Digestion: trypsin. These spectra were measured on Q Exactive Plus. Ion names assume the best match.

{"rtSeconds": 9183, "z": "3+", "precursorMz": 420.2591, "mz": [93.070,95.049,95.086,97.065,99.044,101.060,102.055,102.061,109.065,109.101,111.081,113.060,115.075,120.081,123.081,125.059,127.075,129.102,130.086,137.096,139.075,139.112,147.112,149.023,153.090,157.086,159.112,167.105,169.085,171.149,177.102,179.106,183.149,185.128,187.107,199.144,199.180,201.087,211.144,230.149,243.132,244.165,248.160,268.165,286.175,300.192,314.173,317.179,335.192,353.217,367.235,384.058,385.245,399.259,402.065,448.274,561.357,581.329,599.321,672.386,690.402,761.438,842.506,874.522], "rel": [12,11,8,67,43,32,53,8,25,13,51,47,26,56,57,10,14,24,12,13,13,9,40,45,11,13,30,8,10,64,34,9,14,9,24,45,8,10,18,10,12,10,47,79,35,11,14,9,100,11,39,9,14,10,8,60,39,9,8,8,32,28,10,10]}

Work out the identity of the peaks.
147.112 -> y1, 248.160 -> y2, 335.192 -> y3, 448.274 -> y4, 561.357 -> y5, 690.402 -> y6, 761.438 -> y7, 874.522 -> y8, 199.144 -> b2, 286.175 -> b3, 385.245 -> b4, 129.102 -> y1-18, 130.086 -> y1-17, 230.149 -> y2-18, 317.179 -> y3-18, 672.386 -> y6-18, 268.165 -> b3-18, 367.235 -> b4-18, 171.149 -> a2, 159.112 -> int. VS-28, 185.128 -> int. IA, 187.107 -> int. VS, 201.087 -> int. AE, 243.132 -> int. EL, 300.192 -> int. SVI, 314.173 -> int. IAE, 399.259 -> int. VSVI, 102.055 -> imm(E)

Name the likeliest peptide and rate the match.
VVSVIAELLSTK
Estimated confidence: high, 99%

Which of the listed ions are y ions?
y1, y2, y3, y4, y5, y6, y7 and y8.

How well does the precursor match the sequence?
The computed m/z is 420.2587; the error is therefore +0.8 ppm.